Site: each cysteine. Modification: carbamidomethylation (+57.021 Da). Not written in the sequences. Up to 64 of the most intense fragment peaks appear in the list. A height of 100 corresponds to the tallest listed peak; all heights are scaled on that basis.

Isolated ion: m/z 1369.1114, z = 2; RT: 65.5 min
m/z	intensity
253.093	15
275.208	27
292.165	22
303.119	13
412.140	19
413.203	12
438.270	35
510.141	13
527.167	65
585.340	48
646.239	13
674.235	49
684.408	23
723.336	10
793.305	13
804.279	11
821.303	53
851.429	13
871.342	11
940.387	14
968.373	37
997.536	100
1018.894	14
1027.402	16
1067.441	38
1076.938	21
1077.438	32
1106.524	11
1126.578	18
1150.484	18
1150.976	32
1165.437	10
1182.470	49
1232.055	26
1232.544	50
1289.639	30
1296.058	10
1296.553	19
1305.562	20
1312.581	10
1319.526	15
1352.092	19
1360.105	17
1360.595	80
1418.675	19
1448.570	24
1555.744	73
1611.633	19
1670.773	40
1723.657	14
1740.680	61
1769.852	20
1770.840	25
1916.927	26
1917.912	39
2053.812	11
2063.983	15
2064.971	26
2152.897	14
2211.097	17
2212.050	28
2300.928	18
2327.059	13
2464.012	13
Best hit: NCHDFFFVDHEYEPSEVFYKK
Confidence: 0.99
PTMs: only the fixed ones
Formula: C128H169N29O37S
Theoretical neutral mass: 2736.1955 Da
Intensity explained: 77%
Bond coverage: 16 of 20
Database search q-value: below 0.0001
Protein: Uncharacterized protein (100118565, A0A7M6UW47)
Position in protein: 559-579
Assignments:
253.093	15	HD internal
275.208	27	y2
292.165	22	YK internal
303.119	13	?
412.140	19	b3
413.203	12	PSEV internal
438.270	35	y3
510.141	13	b4-NH3
527.167	65	b4
585.340	48	y4
646.239	13	a5
674.235	49	b5
684.408	23	y5
723.336	10	PSEVFY internal
793.305	13	a6
804.279	11	b6-NH3
821.303	53	b6
851.429	13	?
871.342	11	?
940.387	14	?
968.373	37	b7
997.536	100	y8
1018.894	14	b16-NH3²⁺
1027.402	16	b16²⁺
1067.441	38	b8
1076.938	21	b17²⁺
1077.438	32	b17²⁺ isotope
1106.524	11	?
1126.578	18	y9
1150.484	18	b18²⁺
1150.976	32	b18²⁺ isotope
1165.437	10	b9-NH3
1182.470	49	b9
1232.055	26	?
1232.544	50	?
1289.639	30	y10
1296.058	10	b20²⁺
1296.553	19	b20²⁺ isotope
1305.562	20	?
1312.581	10	?
1319.526	15	b10
1352.092	19	?
1360.105	17	precursor-H2O²⁺
1360.595	80	precursor-NH3²⁺
1418.675	19	y11
1448.570	24	b11
1555.744	73	y12
1611.633	19	b12
1670.773	40	y13
1723.657	14	b13-NH3
1740.680	61	b13
1769.852	20	y14
1770.840	25	?
1916.927	26	?
1917.912	39	?
2053.812	11	b16
2063.983	15	y16
2064.971	26	y16 isotope
2152.897	14	?
2211.097	17	?
2212.050	28	?
2300.928	18	?
2327.059	13	?
2464.012	13	?

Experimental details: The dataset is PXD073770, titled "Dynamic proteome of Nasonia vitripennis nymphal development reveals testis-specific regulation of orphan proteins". The sample was prepared from Nasonia vitripennis. The digestion used trypsin. Instrument used: Q Exactive HF.